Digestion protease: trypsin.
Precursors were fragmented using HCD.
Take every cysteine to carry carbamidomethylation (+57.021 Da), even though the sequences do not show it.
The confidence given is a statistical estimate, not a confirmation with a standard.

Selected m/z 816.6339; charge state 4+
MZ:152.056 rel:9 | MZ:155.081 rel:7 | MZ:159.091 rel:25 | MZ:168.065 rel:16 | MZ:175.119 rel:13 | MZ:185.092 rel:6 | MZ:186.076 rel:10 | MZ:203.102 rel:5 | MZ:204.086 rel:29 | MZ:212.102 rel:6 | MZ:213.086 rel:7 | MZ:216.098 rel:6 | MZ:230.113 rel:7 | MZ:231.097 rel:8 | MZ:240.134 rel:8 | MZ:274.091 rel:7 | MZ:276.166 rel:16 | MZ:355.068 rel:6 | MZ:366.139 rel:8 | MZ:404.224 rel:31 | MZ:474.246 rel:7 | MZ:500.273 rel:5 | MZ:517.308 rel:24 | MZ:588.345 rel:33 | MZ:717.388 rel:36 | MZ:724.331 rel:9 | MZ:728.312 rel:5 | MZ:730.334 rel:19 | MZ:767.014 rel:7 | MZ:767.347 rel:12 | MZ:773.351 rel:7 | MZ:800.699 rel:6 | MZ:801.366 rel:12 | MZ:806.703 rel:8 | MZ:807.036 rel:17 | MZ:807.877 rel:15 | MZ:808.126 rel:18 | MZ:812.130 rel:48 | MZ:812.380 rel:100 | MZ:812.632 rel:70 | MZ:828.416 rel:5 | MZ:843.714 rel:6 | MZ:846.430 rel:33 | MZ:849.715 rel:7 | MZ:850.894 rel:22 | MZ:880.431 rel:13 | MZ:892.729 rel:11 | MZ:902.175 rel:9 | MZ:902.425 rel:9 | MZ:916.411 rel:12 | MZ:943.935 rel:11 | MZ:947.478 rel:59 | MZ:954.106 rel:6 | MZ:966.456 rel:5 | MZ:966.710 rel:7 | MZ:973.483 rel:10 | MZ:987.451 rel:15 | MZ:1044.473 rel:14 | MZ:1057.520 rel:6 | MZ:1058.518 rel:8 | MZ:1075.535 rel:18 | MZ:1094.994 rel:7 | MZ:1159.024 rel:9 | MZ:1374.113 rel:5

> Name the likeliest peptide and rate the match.
KEIEESKEPGVEDTEWSNTQTEEAIQTR
Confidence in the match: secure
Close rivals: -

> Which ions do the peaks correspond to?
parent-NH3⁴⁺ 812.38; parent-NH3⁴⁺+i 812.63; y8 947.48; parent-H2O⁴⁺ 812.13; y6 717.39; y7 846.43; y5 588.35; y3 404.22; immonium W 159.09; y4 517.31; b15²⁺ 850.89; b19³⁺ 730.33; y9 1075.54; b21³⁺+i 807.04; y2 276.17; b17²⁺ 987.45; b18²⁺ 1044.47; y1 175.12; b24³⁺ 916.41; b16²⁺ 943.94; b23³⁺ 892.73; b8 973.48; b20²⁺ 1159.02; b21³⁺ 806.70; b2-H2O 240.13; int TE 231.10; y9-NH3 1058.52; y8²⁺ 474.25; int TE-H2O 213.09; int PG 155.08; b19²⁺ 1094.99; int TQ 230.11; b22³⁺ 849.72; y9-H2O 1057.52; int TQ-H2O 212.10; int NT 216.10; b25³⁺ 954.11; int TE-CO 203.10; y7-H2O 828.42; b4 500.27; b24²⁺ 1374.11

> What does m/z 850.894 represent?
The m/z 850.894 peak is b15²⁺, meaning the first 15 residues (KEIEESKEPGVEDTE), charge 2+.